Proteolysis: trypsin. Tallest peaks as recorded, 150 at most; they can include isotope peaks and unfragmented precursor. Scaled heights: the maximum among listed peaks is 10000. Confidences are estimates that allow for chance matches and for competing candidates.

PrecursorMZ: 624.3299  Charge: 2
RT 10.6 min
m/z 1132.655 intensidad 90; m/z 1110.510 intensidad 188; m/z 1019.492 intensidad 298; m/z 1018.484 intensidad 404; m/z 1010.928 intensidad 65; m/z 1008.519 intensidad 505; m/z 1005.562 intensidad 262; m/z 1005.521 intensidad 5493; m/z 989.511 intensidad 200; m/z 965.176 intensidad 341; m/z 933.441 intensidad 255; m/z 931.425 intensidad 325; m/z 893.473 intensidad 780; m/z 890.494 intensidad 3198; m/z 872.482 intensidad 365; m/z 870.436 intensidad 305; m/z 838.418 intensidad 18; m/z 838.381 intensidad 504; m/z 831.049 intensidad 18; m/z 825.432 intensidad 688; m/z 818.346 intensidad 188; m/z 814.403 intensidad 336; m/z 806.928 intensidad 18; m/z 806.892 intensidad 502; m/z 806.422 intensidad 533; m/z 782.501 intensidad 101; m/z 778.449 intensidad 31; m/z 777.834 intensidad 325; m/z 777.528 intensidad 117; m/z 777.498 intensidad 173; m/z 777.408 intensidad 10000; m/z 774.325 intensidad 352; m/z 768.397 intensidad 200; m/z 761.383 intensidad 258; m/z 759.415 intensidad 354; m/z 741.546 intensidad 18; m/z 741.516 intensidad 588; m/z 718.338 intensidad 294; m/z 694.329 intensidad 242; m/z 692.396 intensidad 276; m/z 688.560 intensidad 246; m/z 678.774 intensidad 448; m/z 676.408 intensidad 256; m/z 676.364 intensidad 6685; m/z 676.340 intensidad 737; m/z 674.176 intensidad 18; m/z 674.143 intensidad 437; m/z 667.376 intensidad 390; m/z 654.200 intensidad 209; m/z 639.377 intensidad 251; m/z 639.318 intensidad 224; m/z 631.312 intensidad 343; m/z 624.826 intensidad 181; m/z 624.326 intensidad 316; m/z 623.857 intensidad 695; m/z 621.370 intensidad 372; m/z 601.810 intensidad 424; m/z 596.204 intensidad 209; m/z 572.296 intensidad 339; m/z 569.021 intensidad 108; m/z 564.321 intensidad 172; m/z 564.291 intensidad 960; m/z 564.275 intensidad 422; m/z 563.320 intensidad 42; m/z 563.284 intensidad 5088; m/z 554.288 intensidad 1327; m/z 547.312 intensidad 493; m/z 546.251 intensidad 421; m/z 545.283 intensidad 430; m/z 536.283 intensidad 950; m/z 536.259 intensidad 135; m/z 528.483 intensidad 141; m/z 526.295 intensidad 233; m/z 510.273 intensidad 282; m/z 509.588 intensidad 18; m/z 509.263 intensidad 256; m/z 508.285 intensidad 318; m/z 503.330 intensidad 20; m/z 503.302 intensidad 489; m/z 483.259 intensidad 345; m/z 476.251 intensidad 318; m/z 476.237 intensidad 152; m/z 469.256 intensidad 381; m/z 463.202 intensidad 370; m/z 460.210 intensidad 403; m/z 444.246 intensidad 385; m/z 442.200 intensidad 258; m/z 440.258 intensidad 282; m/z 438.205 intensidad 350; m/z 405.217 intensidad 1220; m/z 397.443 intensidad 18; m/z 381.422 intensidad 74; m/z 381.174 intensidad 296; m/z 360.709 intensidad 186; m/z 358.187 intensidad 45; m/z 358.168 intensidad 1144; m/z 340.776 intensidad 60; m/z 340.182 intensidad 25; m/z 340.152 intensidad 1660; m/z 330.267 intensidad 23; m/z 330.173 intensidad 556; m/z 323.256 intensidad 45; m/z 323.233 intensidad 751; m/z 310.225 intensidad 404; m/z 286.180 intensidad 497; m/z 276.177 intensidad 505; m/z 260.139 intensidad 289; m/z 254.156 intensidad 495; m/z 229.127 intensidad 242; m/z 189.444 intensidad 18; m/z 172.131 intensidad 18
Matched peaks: y6-NH3^2 (330.17), b3-H2O (340.15), b3 (358.17), y3 (405.22), y4 (476.25), y5-NH3 (546.25), b5-H2O (554.29), y5 (563.28), y5 iso1 (564.29), b5 (572.30), prec^2 (624.33), prec^2 iso1 (624.83), b6-H2O (667.38), y6 (676.36), y7-H2O (759.42), y7 (777.41), b8-H2O (825.43), y8-H2O (872.48), y8 (890.49), y9 (1005.52)
Sequence: ELDLTISAETR
P(correct): 0.99
Close rivals: nothing close
Modified residues: none | Chemical formula: C52H90N14O21 | Calculated mass: 1246.6405 Da | Precursor error: +3.8 ppm | Matched intensity: 62% | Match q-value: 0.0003 | Neutral mass: 1246.645 Da | Residues whose order the peaks leave open: E1-L2, E9-R11